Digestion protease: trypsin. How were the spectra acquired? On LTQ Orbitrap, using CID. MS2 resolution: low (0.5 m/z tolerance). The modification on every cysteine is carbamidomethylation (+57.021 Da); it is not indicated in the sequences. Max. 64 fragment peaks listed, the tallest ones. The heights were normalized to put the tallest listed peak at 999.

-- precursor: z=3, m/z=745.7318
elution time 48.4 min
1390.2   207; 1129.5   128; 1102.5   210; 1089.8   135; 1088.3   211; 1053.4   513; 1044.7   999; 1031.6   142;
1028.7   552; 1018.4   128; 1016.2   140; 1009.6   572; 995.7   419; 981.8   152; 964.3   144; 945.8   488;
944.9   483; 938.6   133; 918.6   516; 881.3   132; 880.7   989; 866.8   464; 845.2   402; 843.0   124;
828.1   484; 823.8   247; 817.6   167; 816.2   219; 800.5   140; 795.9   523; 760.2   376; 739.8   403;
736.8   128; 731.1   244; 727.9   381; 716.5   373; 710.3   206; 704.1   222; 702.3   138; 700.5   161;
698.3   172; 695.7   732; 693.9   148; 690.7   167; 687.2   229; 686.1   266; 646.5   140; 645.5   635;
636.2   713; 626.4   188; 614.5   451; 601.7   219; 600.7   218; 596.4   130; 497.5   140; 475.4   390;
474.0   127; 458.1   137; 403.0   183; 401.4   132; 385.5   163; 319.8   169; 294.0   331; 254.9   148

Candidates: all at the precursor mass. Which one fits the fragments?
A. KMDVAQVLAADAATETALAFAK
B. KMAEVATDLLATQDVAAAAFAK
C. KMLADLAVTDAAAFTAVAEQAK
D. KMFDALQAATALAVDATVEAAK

Choice C, KMLADLAVTDAAAFTAVAEQAK. Matched b and y ion counts: 4 for A, 6 for B, 16 for C and 4 for D.

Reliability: 99%
What each peak is:
y4 475.4
y6 645.5
y6 isotope 646.5
b14 2+ 710.3
y7 716.5
precursor-H2O 3+ 739.8
b16 2+ 795.9
y8-NH3 800.5
y8 817.6
b18 2+ 881.3
b19 2+ 945.8
b20 2+ 1009.6
b11 1129.5